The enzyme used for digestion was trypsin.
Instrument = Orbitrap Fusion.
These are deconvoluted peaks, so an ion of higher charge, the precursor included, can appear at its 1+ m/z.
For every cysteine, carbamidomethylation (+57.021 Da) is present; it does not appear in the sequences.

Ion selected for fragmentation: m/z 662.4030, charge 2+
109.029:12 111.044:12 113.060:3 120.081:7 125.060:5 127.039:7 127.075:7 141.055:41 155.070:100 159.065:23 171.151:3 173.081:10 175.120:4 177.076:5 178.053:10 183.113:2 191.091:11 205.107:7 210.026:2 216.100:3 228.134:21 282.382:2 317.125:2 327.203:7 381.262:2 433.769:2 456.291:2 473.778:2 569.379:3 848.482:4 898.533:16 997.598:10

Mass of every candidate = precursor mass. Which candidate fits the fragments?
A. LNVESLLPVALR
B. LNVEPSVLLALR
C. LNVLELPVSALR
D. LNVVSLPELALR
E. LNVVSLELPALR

E: LNVVSLELPALR.

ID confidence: high, 99%
Fragment assignments: 175.120 = y1 | 456.291 = y4 | 569.379 = y5 | 898.533 = y8 | 997.598 = y9 | 228.134 = b2 | 327.203 = b3